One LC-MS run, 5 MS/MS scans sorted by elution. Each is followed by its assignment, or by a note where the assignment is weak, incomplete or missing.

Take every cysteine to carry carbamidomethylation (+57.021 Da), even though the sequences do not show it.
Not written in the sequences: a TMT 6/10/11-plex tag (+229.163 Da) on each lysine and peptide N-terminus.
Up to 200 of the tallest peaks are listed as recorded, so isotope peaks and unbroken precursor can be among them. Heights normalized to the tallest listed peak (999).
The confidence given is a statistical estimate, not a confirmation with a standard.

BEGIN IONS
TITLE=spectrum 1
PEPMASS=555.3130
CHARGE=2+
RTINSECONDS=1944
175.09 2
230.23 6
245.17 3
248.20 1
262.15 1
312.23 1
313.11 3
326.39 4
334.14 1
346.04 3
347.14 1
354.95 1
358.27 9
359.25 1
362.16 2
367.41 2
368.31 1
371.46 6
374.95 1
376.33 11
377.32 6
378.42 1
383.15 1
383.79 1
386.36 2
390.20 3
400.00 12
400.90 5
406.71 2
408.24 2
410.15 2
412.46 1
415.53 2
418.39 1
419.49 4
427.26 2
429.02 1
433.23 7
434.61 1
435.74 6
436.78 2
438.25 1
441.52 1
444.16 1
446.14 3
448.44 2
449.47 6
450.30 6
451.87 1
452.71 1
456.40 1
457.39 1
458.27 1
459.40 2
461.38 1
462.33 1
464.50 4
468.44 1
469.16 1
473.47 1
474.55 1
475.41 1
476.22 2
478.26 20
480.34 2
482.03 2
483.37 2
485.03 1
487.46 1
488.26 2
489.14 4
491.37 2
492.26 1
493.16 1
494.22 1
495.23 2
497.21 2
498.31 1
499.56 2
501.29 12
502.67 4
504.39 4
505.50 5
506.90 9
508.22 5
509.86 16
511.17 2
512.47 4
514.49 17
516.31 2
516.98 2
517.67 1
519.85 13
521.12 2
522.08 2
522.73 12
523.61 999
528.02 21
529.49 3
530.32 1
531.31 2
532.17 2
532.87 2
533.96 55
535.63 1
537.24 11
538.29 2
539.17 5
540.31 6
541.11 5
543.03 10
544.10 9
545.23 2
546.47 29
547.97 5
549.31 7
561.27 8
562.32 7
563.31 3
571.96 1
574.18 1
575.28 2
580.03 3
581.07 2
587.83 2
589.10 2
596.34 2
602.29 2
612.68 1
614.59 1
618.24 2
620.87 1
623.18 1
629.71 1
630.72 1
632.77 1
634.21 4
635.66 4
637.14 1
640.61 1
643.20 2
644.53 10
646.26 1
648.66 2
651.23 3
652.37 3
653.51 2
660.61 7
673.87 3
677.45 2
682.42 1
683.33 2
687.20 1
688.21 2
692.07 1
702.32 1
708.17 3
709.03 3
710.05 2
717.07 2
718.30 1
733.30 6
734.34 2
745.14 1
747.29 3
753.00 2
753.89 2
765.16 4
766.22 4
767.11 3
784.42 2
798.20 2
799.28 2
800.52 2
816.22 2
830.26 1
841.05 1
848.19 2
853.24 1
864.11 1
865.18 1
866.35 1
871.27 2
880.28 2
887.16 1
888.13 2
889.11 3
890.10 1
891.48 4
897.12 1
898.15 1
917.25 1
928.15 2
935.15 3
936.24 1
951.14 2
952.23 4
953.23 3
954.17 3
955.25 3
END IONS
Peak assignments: none
Match: M(+15.99)VALSTSR [tentative]

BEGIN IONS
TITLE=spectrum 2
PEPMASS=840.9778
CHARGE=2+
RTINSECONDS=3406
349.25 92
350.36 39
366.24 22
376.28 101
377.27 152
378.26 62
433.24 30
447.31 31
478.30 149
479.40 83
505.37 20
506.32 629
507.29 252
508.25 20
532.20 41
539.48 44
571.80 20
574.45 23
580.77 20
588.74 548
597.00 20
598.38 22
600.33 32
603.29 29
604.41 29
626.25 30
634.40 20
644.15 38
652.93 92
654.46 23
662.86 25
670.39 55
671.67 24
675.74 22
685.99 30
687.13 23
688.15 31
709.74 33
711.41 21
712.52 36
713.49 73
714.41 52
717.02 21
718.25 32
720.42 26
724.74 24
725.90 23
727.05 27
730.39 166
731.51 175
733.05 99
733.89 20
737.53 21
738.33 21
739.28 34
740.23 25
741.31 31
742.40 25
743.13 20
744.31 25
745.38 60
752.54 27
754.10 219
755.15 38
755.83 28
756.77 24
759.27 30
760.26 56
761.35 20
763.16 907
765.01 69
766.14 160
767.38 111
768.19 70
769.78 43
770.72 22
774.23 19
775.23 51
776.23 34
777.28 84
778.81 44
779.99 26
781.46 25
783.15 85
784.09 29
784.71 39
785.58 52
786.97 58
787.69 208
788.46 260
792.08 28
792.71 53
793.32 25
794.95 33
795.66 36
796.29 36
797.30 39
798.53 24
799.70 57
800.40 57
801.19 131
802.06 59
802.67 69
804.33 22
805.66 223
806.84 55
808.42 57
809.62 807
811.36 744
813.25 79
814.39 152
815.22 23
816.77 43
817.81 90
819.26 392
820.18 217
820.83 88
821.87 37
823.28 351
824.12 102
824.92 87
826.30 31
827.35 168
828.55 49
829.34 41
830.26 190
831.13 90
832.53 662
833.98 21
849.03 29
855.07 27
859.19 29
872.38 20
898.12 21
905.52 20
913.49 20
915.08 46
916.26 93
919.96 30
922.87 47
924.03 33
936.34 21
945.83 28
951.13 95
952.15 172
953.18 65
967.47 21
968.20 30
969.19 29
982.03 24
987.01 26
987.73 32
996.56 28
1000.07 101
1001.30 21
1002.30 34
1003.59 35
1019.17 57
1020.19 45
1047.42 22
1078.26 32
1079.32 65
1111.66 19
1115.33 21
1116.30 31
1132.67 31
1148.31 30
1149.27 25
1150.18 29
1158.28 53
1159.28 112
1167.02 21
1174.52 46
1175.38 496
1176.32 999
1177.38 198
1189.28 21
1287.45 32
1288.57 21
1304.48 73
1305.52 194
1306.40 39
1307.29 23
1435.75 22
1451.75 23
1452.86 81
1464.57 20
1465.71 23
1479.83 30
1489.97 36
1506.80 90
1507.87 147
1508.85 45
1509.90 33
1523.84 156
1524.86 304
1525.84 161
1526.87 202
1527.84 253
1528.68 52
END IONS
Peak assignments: a1+ (349.25) | b1+ (377.27) | a2+ (478.30) | b2+ (506.32) | b2+ isotope (507.29) | y8++ (588.74) | b3+ (603.29) | y9++ (652.93) | y4+ (730.39) | b9++ (754.10) | y8+ (1175.38) | b9+ (1506.80)
Match: FEPYANPTKR [confident]

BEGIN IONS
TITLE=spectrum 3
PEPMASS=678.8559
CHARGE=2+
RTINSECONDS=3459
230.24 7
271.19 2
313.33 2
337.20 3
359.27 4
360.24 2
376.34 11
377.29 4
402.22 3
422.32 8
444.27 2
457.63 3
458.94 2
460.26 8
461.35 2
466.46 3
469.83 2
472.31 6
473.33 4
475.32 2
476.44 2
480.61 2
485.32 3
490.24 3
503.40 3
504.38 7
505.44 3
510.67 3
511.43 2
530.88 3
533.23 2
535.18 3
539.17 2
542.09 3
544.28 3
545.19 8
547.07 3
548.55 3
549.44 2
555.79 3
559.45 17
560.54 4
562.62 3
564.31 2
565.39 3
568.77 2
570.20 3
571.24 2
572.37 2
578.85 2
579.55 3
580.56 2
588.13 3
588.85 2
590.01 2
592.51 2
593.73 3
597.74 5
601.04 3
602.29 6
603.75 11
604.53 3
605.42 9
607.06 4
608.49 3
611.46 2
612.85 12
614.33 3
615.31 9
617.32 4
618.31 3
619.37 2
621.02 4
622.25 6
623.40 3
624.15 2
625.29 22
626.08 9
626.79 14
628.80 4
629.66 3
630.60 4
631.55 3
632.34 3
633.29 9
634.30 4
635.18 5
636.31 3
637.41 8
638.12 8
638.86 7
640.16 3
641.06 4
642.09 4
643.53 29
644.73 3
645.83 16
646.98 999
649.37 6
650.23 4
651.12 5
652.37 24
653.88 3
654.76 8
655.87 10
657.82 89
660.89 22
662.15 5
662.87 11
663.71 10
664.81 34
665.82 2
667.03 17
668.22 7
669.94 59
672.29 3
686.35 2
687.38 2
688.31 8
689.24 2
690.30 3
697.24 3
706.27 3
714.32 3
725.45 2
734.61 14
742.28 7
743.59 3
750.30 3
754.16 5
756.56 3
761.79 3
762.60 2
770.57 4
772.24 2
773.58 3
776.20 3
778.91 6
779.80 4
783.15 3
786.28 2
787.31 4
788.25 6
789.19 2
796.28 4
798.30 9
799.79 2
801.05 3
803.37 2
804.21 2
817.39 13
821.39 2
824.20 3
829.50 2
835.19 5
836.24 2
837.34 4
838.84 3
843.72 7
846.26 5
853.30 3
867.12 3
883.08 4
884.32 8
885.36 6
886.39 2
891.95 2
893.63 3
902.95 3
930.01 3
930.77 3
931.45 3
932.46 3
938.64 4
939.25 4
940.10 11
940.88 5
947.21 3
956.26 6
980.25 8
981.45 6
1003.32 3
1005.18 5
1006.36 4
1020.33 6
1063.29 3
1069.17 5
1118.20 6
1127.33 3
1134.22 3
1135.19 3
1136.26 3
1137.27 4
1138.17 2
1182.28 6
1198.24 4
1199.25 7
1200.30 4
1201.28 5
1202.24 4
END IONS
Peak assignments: b3-NH3+ (652.37) | prec-H2O++ (669.94)
Match: M(+15.99)YEESALLR [fairly confident]

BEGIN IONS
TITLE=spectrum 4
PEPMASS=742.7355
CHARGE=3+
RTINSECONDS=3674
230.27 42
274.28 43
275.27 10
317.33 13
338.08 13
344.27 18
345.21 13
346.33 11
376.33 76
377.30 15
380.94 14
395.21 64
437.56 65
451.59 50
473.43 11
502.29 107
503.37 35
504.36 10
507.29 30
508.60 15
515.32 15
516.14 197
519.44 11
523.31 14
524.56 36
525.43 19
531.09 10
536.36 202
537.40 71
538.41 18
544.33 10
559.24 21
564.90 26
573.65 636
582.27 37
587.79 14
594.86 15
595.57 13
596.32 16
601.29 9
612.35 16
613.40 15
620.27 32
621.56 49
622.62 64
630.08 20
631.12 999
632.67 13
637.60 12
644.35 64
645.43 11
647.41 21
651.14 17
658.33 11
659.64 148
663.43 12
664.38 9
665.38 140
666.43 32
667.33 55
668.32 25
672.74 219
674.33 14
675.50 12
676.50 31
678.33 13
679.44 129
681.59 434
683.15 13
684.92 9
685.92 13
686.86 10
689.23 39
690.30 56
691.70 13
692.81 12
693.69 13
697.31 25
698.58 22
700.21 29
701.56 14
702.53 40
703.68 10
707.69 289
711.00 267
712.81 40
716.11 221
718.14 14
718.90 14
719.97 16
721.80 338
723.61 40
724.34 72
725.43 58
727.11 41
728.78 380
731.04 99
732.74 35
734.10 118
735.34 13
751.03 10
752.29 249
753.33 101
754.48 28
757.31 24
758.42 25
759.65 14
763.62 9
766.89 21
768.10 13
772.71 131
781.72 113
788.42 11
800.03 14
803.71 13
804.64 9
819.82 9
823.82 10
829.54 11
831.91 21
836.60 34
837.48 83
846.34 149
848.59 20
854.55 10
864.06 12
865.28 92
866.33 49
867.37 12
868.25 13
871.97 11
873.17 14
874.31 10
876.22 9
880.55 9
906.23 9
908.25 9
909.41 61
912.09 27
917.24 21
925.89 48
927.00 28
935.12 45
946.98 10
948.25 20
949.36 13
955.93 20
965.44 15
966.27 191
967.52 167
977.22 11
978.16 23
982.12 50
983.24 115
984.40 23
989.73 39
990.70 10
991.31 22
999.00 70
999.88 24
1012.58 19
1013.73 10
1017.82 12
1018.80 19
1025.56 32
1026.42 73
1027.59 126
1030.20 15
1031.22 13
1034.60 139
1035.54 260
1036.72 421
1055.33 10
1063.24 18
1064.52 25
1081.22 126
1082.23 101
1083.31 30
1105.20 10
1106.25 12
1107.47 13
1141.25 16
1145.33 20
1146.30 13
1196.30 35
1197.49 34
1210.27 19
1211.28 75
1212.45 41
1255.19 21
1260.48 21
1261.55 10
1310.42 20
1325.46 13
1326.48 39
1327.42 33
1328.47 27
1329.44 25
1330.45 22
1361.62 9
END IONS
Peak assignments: y1+ (376.33) | y1+ isotope (377.30) | b5++ (516.14) | y2+ (536.36) | y2+ isotope (537.40) | b6++ (573.65) | b7++ (631.12) | y3+ (665.38) | y3+ isotope (666.43) | b8-NH3++ or b8-H2O++ (672.74) | b8++ (681.59) | y10-H2O++ (711.00) | b9-H2O++ (728.78) | y4+ (752.29) | y4+ isotope (753.33) | b10-H2O++ or b10-NH3++ (772.71) | b10++ (781.72) | b11++ (846.34) | y5+ (865.28) | y5+ isotope (866.33) | b12++ (925.89) | y6+ (966.27) | y7+ (1081.22) | y7+ isotope (1082.23) | b7+ (1260.48) | b7+ isotope (1261.55)
Match: SKNLEDDTLSECK [confident]

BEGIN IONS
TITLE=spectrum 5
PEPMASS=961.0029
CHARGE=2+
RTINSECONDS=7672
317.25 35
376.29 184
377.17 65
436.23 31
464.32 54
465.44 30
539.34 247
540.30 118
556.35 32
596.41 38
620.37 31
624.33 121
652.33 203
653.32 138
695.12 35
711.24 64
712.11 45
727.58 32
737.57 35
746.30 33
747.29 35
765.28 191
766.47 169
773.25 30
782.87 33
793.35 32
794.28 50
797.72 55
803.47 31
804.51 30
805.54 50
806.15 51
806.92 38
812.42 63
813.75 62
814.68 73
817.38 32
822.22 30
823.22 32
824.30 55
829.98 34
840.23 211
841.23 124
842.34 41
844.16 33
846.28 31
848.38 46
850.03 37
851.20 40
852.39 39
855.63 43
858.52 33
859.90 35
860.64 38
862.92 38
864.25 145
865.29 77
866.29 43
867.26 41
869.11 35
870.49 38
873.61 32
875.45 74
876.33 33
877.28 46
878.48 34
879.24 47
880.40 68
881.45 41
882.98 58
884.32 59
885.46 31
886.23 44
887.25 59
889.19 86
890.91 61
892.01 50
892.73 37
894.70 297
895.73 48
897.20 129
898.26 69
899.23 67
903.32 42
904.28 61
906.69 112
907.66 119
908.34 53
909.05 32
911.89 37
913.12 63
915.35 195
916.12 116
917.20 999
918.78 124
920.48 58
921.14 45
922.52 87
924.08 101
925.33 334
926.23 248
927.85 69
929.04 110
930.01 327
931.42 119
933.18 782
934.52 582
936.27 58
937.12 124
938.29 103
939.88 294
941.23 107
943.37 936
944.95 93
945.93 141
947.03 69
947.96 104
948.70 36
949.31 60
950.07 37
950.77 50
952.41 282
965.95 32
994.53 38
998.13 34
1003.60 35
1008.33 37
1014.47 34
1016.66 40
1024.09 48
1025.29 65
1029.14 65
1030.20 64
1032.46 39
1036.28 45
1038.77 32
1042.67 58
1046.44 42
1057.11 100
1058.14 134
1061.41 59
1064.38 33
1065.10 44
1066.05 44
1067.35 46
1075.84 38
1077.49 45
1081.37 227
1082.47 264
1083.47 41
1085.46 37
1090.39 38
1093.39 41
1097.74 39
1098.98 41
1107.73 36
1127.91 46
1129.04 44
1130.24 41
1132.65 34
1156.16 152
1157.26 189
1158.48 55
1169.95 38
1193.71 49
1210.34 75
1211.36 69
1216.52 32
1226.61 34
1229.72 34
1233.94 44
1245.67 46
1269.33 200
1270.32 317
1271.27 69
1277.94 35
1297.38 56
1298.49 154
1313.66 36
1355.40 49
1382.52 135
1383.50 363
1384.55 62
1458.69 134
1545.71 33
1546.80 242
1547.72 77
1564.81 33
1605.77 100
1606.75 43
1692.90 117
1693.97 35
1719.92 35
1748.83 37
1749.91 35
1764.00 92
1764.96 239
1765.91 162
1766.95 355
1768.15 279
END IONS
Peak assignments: y1+ (376.29) | y1+ isotope (377.17) | y2+ (539.34) | y2+ isotope (540.30) | b3+ (624.33) | y3+ (652.33) | b4+ (711.24) | y4+ (765.28) | b5-H2O+ (822.22) | b5+ (840.23) | b5+ isotope (841.23) | y5+ (864.25) | y5+ isotope (865.29) | b6-H2O+ (879.24) | b6+ (897.20) | b6+ isotope (898.26) | b7+ (1057.11) | y7+ (1081.37) | b8+ (1156.16) | b9+ (1269.33) | b10+ (1382.52) | b11+ (1545.71)
Match: SFCSEGCVLLYK [fairly confident]

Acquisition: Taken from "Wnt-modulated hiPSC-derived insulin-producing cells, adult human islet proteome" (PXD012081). Origin (species): Homo sapiens. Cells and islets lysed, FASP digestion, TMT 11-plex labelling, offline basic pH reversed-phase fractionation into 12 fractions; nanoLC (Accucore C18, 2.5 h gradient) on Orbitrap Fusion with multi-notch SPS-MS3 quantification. Sample details: run type: fraction series; material: hiPSC-derived pancreatic endocrine cells and adult pancreatic islets (mixed in TMT pool); extract: basic pH reversed-phase peptide fraction. enzyme=trypsin. The mass spectrometer used was Orbitrap Fusion, with CID as the fragmentation method. Fragment m/z values are accurate only to about 0.5.